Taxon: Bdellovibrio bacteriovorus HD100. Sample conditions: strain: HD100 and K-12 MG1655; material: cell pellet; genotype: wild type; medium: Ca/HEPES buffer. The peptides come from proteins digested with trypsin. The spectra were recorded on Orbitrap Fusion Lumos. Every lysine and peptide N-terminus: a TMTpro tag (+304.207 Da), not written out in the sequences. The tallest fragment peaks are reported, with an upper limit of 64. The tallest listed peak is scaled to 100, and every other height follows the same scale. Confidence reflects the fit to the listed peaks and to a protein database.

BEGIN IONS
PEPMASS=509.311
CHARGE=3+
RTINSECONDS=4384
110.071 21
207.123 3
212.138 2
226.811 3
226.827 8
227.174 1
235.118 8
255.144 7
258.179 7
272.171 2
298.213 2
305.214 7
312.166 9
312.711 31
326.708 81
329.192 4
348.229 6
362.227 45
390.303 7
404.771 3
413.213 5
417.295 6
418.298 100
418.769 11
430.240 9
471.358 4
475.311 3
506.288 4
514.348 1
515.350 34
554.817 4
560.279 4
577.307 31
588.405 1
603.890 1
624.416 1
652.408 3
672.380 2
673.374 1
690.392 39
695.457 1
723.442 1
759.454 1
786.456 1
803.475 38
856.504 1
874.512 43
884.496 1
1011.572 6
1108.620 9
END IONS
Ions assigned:
- 272.171: y2 +PR
- 329.192: y3 +G
- 430.240: y4 +T
- 577.307: y5 +F
- 690.392: y6 +L
- 803.475: y7 +L
- 874.512: y8 +A
- 1011.572: y9 +H
- 506.288: y9++
- 1108.620: y10 +P
- 554.817: y10++
- 418.298: b1 +L
- 515.350: b2 +P
- 652.408: b3 +H
- 326.708: b3++
- 723.442: b4 +A
- 362.227: b4++
- 418.769: b5++ +L
- 475.311: b6++ +L
- 255.144: y2-NH3
- 312.166: y3-NH3
- 413.213: y4-NH3
- 560.279: y5-NH3
- 672.380: y6-H2O
- 786.456: y7-NH3
- 856.504: y8-H2O
- 390.303: a1
- 624.416: a3
- 207.123: internal PH-CO
- 227.174: internal LL
- 235.118: internal PH
- 298.213: internal ALL
- 110.071: imm(H)
- 305.214: intact tag
Leading candidate: LPHALLFTGPR (secure)
Modifications: only the fixed ones
Calculated monoisotopic mass: 1524.9101 Da
Share of listed intensity explained: 88%
Cleavages seen: 9 of 10
From protein: DNA polymerase III subunit gamma/tau (dnaX, Q6MH32)
Location: 53-63
Organism: Bdellovibrio bacteriovorus
Observed mass: 1524.911 Da
Residues the ladder does not order: P10-R11